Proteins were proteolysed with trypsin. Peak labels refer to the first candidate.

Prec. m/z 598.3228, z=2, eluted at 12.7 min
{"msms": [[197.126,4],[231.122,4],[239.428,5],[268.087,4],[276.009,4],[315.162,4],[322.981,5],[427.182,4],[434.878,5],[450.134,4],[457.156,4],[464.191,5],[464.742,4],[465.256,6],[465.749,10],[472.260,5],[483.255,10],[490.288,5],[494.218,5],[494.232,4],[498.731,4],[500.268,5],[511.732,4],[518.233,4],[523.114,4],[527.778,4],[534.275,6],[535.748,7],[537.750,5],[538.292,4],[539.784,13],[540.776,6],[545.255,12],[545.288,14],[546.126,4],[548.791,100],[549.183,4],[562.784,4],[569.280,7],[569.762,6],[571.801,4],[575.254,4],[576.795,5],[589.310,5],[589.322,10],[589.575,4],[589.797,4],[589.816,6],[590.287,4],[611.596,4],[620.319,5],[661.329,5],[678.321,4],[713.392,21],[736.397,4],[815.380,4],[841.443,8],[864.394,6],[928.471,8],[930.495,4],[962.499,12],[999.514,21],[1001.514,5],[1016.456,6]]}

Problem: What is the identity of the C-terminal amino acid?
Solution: That is lysine (K).

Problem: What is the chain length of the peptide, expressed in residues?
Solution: It has 11 residues.

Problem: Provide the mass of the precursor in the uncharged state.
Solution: Applying (m/z − 1.00728) × 2 yields 1194.631 Da.

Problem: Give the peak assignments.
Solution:
713.39 → y6
841.44 → y7 +Q
928.47 → y8 +S
464.74 → y8^2
999.51 → y9 +A
500.27 → y9^2
548.79 → y10^2 +P
197.13 → b2 +VP
483.26 → b5 +ASQ
736.40 → b7 +PR
962.50 → b9 +PE
539.78 → y10-18^2
589.32 → parent-18^2
589.82 → parent-17^2

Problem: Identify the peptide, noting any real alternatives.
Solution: VPASQPRPESK (prob. 0.99)

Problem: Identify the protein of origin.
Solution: Ras GTPase-activating protein-binding protein 1 (G3BP1, Q13283), residues 277 to 287.